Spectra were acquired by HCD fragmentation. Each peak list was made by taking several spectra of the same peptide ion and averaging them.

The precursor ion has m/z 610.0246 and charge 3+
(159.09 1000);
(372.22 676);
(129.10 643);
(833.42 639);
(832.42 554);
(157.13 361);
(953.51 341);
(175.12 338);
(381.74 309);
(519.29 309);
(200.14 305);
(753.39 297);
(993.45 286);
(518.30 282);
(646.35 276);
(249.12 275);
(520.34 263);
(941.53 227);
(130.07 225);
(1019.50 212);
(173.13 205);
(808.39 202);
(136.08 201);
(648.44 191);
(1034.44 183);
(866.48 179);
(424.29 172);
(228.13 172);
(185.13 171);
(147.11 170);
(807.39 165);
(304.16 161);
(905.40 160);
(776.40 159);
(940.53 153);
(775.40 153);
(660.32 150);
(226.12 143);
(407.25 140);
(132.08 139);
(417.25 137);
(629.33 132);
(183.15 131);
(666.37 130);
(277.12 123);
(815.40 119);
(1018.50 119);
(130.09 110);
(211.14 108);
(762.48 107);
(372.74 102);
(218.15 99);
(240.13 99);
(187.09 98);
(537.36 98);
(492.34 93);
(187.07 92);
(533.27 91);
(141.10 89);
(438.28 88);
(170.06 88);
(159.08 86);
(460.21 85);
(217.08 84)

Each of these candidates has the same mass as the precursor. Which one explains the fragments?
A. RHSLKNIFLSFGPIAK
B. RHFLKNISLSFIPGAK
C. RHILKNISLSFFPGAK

C, that is, RHILKNISLSFFPGAK. A count of matched b and y ions gives 2 for A, 3 for B and 14 for C.

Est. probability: 0.99
Fragment matches: y1 147.11, y2 218.15, y4 372.22, y5 519.29, y6 666.37, y7 753.39, y8 866.48, y9 953.51, b3 407.25, b4 520.34, b5 648.44, b6 762.48, b6(2+) 381.74, b7(2+) 438.28, y1-18 129.10, y1-17 130.09, y2-18 200.14, y12-17(2+) 646.35, b6-18(2+) 372.74, a4 492.34, int. PGA 226.12